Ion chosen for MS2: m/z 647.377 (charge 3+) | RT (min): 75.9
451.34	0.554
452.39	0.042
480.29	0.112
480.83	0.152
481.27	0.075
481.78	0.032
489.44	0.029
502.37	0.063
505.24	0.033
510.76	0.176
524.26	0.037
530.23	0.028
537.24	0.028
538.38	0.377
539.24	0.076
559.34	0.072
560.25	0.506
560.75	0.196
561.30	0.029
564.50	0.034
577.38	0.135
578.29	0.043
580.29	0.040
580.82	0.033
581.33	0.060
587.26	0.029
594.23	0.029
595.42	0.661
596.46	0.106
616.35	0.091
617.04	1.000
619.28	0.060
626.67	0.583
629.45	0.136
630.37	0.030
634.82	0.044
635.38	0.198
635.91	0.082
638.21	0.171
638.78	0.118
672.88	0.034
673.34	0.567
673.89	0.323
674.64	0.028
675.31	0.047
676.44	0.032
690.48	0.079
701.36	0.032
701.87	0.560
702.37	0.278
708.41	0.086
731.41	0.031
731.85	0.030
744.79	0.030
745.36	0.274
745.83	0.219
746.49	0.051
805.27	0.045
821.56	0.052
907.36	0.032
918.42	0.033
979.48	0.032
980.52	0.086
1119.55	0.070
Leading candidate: [TMTpro]-EESEQIVLIGSK[TMTpro], probability 99%
PTMs: a TMTpro tag on the N-terminus and a TMTpro tag on K12
Elemental formula: C73[13C]14H148N16[15N]4O28
Calculated monoisotopic mass: 1939.1123 Da
Residues whose order the peaks leave open: E1-Q5
Labelled peaks: 451.34 y1; 538.38 y2; 595.42 y3; 708.41 y4; 821.56 y5; 907.36 b5; 510.76 b6++; 1119.55 b7; 560.25 b7++; 617.04 b8++; 673.34 b9++; 701.87 b10++; 577.38 y3-H2O; 690.48 y4-H2O; 452.39 y1 iso1; 539.24 y2 iso1; 578.29 y3-H2O iso1; 596.46 y3 iso1

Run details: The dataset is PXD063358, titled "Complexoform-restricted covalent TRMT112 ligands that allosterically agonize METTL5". Taxon: Homo sapiens. Experimental condition: strain: Ramos; material: cells; extract: streptavidin enrichment of probe-labelled proteins (protein-directed ABPP); method: TMT multiplex, MS3, Orbitrap; multiplexed conditions: DMSO or competitors FWG-1A, FWG-1B, FWG-2A, FWG-2B (50 µM, 3 h) followed by alkyne probes FWG-3A, FWG-3B, FWG-4A, FWG-4B (10 µM, 1 h); fraction: 06. The enzyme used for digestion was trypsin. Ions fragmented via CID. MS2 resolution: low (0.5 m/z tolerance).